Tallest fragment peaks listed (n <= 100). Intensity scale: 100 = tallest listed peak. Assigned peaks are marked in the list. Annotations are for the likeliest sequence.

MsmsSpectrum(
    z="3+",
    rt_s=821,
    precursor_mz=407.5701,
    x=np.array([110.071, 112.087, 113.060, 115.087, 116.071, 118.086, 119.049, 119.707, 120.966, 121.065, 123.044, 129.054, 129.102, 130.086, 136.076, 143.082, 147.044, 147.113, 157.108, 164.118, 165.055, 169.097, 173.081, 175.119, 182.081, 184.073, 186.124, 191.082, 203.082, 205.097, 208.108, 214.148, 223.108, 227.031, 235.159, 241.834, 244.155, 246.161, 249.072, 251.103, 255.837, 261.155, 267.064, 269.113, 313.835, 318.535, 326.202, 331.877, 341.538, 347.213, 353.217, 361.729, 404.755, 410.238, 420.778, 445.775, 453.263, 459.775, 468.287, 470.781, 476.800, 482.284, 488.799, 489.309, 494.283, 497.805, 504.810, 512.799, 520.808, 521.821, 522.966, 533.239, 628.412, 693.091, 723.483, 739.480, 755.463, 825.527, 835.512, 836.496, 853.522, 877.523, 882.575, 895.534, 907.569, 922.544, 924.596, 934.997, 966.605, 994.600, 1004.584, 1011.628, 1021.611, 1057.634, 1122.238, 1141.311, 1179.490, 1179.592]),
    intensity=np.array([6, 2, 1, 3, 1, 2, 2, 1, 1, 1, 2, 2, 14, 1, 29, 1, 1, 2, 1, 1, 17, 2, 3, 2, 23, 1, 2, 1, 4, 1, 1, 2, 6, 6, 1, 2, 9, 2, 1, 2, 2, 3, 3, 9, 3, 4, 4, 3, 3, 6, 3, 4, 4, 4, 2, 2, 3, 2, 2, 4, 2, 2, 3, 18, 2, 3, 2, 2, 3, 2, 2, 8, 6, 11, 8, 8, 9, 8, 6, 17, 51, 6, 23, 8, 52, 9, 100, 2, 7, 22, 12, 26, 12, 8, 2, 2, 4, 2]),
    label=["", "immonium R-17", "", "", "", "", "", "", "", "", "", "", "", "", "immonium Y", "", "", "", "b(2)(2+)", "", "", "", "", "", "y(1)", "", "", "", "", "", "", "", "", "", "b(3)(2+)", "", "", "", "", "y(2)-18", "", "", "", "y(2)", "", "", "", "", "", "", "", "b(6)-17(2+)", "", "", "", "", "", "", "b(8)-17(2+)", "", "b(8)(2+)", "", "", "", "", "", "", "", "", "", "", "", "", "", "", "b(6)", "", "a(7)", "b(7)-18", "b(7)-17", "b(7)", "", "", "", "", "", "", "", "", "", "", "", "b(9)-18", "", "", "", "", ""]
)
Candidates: {"RRRAAKNVSY": "almost certain, 99%"}
Mods: none | Molecular formula: C51H89N21O14 | Calculated mass: 1219.6898 Da | Precursor error: -1.1 ppm | Bond coverage: 6 of 9 | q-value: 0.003 | Organism: Homo sapiens | Measured neutral mass: 1219.688 Da | Order taken from the database: A4-K6

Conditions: The biological source of the sample is Homo sapiens. Experimental condition: material: lung tumor tissue; clinical group: non-small cell lung carcinoma; extract: MHC class I immunoprecipitation (W6/32), eluted peptides. No enzymatic digestion preceded the measurement of these peptides. MS/MS acquired on orbitrap.